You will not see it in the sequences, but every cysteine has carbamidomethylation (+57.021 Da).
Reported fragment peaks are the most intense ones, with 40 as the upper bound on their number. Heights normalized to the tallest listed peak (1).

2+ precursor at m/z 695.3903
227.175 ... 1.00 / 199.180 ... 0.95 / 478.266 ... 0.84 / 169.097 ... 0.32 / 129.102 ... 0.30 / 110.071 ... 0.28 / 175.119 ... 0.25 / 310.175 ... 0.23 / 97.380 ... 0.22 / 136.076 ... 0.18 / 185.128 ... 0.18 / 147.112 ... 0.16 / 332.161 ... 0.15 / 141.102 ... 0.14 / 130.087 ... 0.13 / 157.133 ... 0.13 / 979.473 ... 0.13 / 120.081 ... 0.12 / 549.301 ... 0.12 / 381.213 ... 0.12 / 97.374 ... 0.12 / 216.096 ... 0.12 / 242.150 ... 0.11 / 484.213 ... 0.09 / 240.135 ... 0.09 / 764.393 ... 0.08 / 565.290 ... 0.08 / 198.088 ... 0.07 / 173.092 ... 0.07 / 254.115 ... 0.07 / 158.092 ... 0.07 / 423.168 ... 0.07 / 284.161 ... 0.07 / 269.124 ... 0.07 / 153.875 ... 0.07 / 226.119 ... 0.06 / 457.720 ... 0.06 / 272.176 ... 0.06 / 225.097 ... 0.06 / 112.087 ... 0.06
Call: LLLAGSANTAPAYK - secure, 99%
Modified residues: none | Formula: C63H104N16O19 | Error: -0.2 ppm | Explained intensity: 75% | Bond coverage: 8 of 13 | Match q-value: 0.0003 | Order taken from the database: L3-A4, G5-A7, N8-T9
Peak identities:
129.102	y1-H2O+
130.087	y1-NH3+
136.076	Y immonium
141.102	AP-CO internal
147.112	y1+
157.133	LA-CO internal
169.097	AP internal
173.092	TA internal
185.128	LA internal
198.088	NT-H2O internal
199.180	a2+
216.096	NT internal
227.175	b2+
240.135	APA internal
242.150	LAG internal
310.175	y2+
332.161	PAY internal
381.213	y3+
478.266	y4+
549.301	y5+
764.393	y7+
979.473	y10+

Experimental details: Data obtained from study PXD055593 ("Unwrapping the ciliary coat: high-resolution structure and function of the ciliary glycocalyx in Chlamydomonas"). The origin of the sample is Chlamydomonas reinhardtii. The sample: strain: M32; genotype: wild type; material: isolated cilia. The protease used was trypsin. The peptide ions were fragmented by HCD; the mass spectrometer was Q Exactive HF.